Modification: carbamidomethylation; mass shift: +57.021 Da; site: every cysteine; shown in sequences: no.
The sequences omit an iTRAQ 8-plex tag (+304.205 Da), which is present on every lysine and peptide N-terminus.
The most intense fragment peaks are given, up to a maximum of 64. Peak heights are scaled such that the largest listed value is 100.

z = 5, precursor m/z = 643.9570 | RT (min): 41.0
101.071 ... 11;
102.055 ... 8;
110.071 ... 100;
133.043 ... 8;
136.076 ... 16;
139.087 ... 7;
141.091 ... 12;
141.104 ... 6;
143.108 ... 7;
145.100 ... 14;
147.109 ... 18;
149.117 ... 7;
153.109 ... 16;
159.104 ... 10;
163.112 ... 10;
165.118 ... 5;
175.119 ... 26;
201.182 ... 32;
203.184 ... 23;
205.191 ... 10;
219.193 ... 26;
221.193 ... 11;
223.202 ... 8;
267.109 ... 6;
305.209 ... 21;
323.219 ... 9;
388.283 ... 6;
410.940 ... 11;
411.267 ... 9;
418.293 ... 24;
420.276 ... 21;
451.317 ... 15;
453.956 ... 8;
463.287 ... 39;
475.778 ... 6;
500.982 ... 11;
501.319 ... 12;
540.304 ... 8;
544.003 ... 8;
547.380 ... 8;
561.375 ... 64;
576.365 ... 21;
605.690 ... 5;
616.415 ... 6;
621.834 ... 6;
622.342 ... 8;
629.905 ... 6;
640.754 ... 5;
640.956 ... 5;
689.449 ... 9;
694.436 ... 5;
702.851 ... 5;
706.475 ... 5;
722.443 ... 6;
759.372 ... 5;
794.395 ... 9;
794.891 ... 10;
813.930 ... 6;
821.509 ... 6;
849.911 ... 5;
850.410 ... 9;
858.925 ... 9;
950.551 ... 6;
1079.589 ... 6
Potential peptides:
#1 LTGIKHELQANCYEEVKDR (0.99)
PTMs: only the fixed ones
Error: -1.6 ppm
Intensity explained: 56%
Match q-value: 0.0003
Order taken from the database: T2-G3, A10-C12, K17-D18
Fragment assignments: 101.071 [immonium Q]; 102.055 [immonium E]; 110.071 [immonium H]; 133.043 [immonium C(cam)]; 136.076 [immonium Y]; 175.119 [y1]; 267.109 [internal HE]; 411.267 [y4²⁺]; 418.293 [b1]; 420.276 [b6³⁺]; 463.287 [b7³⁺]; 475.778 [y5²⁺]; 500.982 [b8³⁺]; 501.319 [b8³⁺+i]; 540.304 [y6²⁺]; 561.375 [b5²⁺]; 576.365 [b3]; 621.834 [y7²⁺]; 629.905 [b6²⁺]; 689.449 [b4]; 694.436 [b7²⁺]; 722.443 [y3]; 794.395 [y10²⁺]; 794.891 [y10²⁺+i]; 821.509 [y4]; 849.911 [y11-NH3²⁺]; 850.410 [y11-NH3²⁺+i]; 950.551 [y5]; 1079.589 [y6]

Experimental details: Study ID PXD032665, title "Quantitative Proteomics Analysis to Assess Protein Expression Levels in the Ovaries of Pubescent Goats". The sample was prepared from Capra hircus. Experimental condition: strain: Anhui white goat; material: ovary; itraq mix: prepubertal and pubertal ovaries. Proteolytic enzyme: trypsin. The spectra were recorded on Q Exactive HF.